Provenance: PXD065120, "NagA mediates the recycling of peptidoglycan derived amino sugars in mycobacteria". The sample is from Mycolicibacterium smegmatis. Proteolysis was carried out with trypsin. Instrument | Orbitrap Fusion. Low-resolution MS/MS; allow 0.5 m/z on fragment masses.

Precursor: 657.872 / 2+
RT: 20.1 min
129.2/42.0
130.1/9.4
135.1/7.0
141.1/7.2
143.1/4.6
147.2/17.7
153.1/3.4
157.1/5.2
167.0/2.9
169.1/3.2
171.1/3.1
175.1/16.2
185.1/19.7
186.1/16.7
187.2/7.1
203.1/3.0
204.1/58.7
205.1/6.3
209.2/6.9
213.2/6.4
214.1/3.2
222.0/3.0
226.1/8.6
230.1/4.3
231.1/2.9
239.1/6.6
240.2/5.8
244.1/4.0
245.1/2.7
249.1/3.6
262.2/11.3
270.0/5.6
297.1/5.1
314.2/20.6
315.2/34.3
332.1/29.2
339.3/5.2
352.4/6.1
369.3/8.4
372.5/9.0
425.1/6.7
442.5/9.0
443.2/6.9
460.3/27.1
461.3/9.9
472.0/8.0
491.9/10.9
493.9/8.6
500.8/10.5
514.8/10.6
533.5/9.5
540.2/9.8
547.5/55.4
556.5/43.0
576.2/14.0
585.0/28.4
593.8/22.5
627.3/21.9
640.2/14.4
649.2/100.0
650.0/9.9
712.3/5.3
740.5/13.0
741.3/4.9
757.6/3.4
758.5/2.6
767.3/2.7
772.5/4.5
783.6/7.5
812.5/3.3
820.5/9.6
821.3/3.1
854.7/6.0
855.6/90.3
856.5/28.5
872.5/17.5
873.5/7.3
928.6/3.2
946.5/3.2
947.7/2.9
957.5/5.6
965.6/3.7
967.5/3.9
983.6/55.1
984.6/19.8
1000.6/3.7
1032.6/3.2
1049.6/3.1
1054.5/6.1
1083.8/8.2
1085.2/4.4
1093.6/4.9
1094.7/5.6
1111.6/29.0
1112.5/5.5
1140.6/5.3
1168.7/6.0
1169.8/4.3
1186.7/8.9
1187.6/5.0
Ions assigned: 147.2 [y1 +K], 204.1 [y2 +G], 332.1 [y3 +Q], 460.3 [y4 +K], 946.5 [y8], 213.2 [b2 +IV], 369.3 [b3 +R], 627.3 [b5 +EE], 740.5 [b6 +L], 855.6 [b7 +D], 983.6 [b8 +K], 1111.6 [b9 +Q], 556.5 [b9(2+)], 1168.7 [b10 +G], 585.0 [b10(2+)], 129.2 [y1-H2O], 315.2 [y3-NH3], 352.4 [b3-NH3], 965.6 [b8-H2O], 1093.6 [b9-H2O], 1094.7 [b9-NH3], 547.5 [b9-H2O(2+)], 185.1 [a2], 1140.6 [a10], 314.2 [y3-H2O or b5(2+)], 649.2 [precursor-H2O(2+)], 461.3 [y4 M+1], 856.5 [b7 M+1], 984.6 [b8 M+1], 1112.5 [b9 M+1], 1169.8 [b10 M+1]
Top candidate: IVREELDKQGK [almost certain, 99%]
Molecular formula: C56H99N17O19; Calculated mass: 1313.7303 Da; Matched intensity: 63%; Backbone bonds with an ion: 8 of 10; Precursor neutral mass: 1313.729 Da; Stretches of unproven order: I1-V2